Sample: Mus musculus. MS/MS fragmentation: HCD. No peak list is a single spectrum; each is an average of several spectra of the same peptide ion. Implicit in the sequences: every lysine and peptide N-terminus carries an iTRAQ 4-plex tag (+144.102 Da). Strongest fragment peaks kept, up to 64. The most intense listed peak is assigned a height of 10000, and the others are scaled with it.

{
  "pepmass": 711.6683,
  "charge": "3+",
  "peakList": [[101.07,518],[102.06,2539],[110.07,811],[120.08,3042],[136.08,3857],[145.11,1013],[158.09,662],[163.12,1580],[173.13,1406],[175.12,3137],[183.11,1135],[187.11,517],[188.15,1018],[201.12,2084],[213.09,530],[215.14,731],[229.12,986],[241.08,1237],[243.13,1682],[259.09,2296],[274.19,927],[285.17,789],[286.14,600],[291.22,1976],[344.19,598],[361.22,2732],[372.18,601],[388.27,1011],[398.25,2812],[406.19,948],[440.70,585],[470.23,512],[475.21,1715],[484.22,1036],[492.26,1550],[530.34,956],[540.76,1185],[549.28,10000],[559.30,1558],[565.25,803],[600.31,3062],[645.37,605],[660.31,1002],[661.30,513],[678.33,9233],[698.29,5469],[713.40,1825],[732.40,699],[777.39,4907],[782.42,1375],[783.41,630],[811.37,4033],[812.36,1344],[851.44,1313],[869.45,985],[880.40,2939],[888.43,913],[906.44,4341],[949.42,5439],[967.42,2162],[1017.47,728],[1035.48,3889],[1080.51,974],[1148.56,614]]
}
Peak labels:
| m/z | ion |
|---|---|
| 175.12 | y1+ |
| 274.19 | y2+ |
| 361.22 | y3+ |
| 492.26 | y4+ |
| 549.28 | y5+ |
| 678.33 | y6+ |
| 777.39 | y7+ |
| 906.44 | y8+ |
| 1035.48 | y9+ |
| 1148.56 | y10+ |
| 698.29 | b5+ |
| 811.37 | b6+ |
| 158.09 | y1-NH3+ |
| 344.19 | y3-NH3+ |
| 660.31 | y6-H2O+ |
| 661.30 | y6-NH3+ |
| 888.43 | y8-H2O+ |
| 1017.47 | y9-H2O+ |
| 285.17 | b2-H3PO4+ |
| 398.25 | b3-H3PO4+ |
| 565.25 | b4-H2O+ |
| 600.31 | b5-H3PO4+ |
| 713.40 | b6-H3PO4+ |
| 880.40 | b7-H2O+ |
| 967.42 | b8-H2O+ |
| 1080.51 | b9-H2O+ |
| 188.15 | a1+ |
| 173.13 | internal LS-CO |
| 183.11 | internal LS-H2O |
| 187.11 | internal SV |
| 201.12 | internal LS |
| 215.14 | internal LE-CO |
| 229.12 | internal DL |
| 241.08 | internal EE-H2O |
| 243.13 | internal LE |
| 259.09 | internal EE |
| 286.14 | internal VEG |
| 372.18 | internal LEE |
| 102.06 | imm(E) |
| 145.11 | intact tag |
Candidates:
- AS(ph)LSDLSSLEEVEGMSVR (highly likely, 95%)
Modifications: phosphorylation on S2 | Monoisotopic mass: 2131.9830 Da | Cleavages seen: 12 of 17 | From protein: E3 ubiquitin-protein ligase RNF34 (Rnf34, Q99KR6) | Protein positions: 257-274 | Organism: Mus musculus